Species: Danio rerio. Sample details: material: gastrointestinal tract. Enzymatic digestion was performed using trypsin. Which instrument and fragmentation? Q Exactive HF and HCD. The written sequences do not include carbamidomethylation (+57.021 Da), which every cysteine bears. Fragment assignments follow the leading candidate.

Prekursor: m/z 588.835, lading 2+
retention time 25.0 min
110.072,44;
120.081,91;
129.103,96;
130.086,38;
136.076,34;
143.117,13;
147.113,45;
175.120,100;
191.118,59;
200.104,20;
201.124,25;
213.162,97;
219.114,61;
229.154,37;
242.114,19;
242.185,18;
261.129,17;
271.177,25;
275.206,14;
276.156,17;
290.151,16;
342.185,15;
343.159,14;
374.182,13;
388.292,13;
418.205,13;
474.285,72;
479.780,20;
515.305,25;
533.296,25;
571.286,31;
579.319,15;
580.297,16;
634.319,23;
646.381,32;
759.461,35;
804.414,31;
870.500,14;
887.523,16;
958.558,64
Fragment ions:
147.113  y1
276.156  y2
533.296  y4
646.381  y5
759.461  y6
887.523  y7
958.558  y8
479.780  y8 2+
515.305  y9 2+
219.114  b2
290.151  b3
418.205  b4
129.103  y1-H2O
130.086  y1-NH3
870.500  y7-NH3
191.118  a2
200.104  AQ internal
242.185  LK internal
120.081  F immonium
Matches:
#1 FAAQILKEEK, probability 99%
Mods: none
Formula: C54H89N13O16
Calculated mass: 1175.6550 Da
Bond coverage: 8 of 9
From protein: Uncharacterized protein LOC393348 (zgc:64106, A0A8M1PEE4)
Species: Danio rerio
Stretches of unproven order: K7-E8